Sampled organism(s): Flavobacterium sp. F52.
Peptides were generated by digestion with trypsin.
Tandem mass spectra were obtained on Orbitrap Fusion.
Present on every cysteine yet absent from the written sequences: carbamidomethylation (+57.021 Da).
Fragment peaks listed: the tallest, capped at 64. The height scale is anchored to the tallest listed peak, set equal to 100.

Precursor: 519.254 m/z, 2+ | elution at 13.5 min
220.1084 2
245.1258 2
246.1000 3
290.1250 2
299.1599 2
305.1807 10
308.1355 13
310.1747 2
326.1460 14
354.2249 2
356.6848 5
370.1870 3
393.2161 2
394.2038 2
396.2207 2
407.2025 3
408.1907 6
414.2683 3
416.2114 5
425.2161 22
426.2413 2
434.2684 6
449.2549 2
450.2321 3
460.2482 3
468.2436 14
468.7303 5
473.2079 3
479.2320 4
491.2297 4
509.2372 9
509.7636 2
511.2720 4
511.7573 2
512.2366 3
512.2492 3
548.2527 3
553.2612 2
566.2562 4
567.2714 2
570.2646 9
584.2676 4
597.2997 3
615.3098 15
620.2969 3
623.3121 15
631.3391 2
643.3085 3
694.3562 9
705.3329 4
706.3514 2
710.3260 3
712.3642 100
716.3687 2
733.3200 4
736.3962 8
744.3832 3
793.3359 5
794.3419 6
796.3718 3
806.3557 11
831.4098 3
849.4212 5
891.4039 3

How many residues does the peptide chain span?
9 residues.

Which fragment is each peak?
ion	m/z
int PF	245.1258
y3	305.1807
b3-H2O	308.1355
b3	326.1460
y6²⁺	356.6848
int PFY	408.1907
y7-H2O²⁺	416.2114
y7²⁺	425.2161
y4-H2O	450.2321
y4	468.2436
y8²⁺	468.7303
int PFYT	509.2372
int PFYTG	566.2562
b5	570.2646
y5-H2O	597.2997
y5	615.3098
y6-H2O	694.3562
a6	705.3329
y6	712.3642
b6	733.3200
y7-H2O	831.4098
y7	849.4212
b8	891.4039

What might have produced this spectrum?
TSHPFYTGK
Match confidence: 0.99

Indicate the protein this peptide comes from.
50S ribosomal protein L31 (rpmE2, A0A1G5JGV3, Flavobacterium anhuiense), residues 53 to 61.

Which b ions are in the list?
b3, b5, b6 and b8.

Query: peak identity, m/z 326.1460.
Assignment for m/z 326.1460: b3, i.e. the first 3 residues (TSH), charge 1+.

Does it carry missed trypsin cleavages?
Zero.